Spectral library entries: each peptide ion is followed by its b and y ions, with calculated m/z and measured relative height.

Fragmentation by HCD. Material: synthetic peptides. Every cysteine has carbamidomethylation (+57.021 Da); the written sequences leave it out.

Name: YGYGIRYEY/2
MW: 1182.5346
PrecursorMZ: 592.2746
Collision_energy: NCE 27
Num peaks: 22
182.081 43 y1
221.092 73 b2
311.124 2 y2
355.685 1 b6++
372.190 1 y5++
384.155 10 b3
400.701 1 y6++
437.216 1 b7++
441.177 8 b4
474.187 2 y3
482.232 23 y7++
501.738 10 b8++
510.743 1 y8++
554.261 1 b5
630.288 26 y4
710.362 9 b6
743.372 17 y5
800.394 100 y6
873.425 4 b7
963.457 53 y7
1002.468 23 b8
1020.479 87 y8

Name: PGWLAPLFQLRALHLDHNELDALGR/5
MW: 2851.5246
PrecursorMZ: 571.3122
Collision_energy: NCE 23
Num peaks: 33
155.081 20 b2
175.119 7 y1
208.634 4 y4++
232.140 17 y2
266.148 7 y5++
322.690 6 y6++
341.161 21 b3
345.224 33 y3
416.262 36 y4
454.245 44 b4
512.762 6 y9++
525.274 56 y14+++
525.282 56 b5
531.289 100 y5
534.309 21 b14+++
615.003 10 y16+++
622.335 8 b6
626.818 8 y11++
640.369 17 b11++
644.373 37 y6
656.032 10 b17+++
657.689 25 y17+++
675.888 16 b12++
706.712 47 y18+++
732.430 8 b13++
735.419 17 b7
737.060 42 b19+++
744.406 18 y19+++
776.757 82 y20+++
800.436 37 y21+++
813.097 14 b21+++
836.776 10 b22+++
838.131 11 y22+++

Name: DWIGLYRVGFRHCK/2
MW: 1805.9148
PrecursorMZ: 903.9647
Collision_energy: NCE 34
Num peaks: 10
147.113 43 y1
302.114 96 b2
307.143 31 y2
415.198 12 b3
444.202 25 y3
472.219 23 b4
682.367 20 b11++
804.393 15 y6
846.451 51 y13++
904.468 100 b7

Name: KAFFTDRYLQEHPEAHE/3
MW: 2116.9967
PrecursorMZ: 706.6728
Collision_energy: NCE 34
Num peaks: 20
148.060 37 y1
200.139 20 b2
285.119 100 y2
347.208 5 b3
356.156 50 y3
485.199 8 y4
582.252 94 y5
635.833 7 b10++
700.354 8 b11++
704.834 19 y11++
719.311 13 y6
768.883 23 b12++
848.353 7 y7
881.931 17 b14++
886.405 23 y14++
917.450 13 b15++
959.940 31 y15++
995.458 22 y16++
1399.700 6 b11
1408.660 9 y11

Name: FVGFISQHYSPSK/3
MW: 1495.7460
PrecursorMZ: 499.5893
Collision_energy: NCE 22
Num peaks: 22
147.113 1 y1
234.145 1 y2
247.144 15 b2
304.166 1 b3
331.198 2 y3
359.680 1 y6++
418.230 2 y4
423.709 1 y7++
451.234 1 b4
458.737 1 b8++
467.225 2 y8++
523.767 5 y9++
540.269 1 b9++
564.318 1 b5
581.293 1 y5
597.301 3 y10++
625.812 100 y11++
675.346 8 y12++
718.352 1 y6
846.410 1 y7
933.442 2 y8
1046.526 1 y9

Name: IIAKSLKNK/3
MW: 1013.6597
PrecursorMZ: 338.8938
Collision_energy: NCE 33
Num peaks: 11
147.113 70 y1
227.175 4 b2
261.156 47 y2
359.235 18 y6++
389.251 25 y3
394.753 28 y7++
451.295 13 y8++
502.335 16 y4
589.367 100 y5
717.462 26 y6
788.499 29 y7

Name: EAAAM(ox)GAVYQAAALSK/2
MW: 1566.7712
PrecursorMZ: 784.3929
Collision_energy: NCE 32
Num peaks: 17
147.113 24 y1
201.087 42 b2
234.145 49 y2
272.124 51 b3
343.161 27 b4
347.229 29 y3
418.266 43 y4
489.303 39 y5
560.340 45 y6
688.399 22 y7
717.324 8 b8
851.462 100 y8
950.531 67 y9
1021.568 20 y10
1078.589 98 y11
1225.625 24 y12
1296.662 8 y13

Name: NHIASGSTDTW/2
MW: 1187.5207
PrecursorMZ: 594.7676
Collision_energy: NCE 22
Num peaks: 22
205.097 100 y1
252.109 8 b2
306.145 45 y2
334.162 1 b7++
365.193 12 b3
384.685 1 b8++
421.172 5 y3
436.230 14 b4
442.199 14 b9++
492.723 57 b10++
522.219 4 y4
523.262 6 b5
580.284 4 b6
609.251 1 y5
666.273 2 y6
667.316 11 b7
753.305 4 y7
768.363 7 b8
824.342 1 y8
883.390 40 b9
937.426 1 y9
984.438 72 b10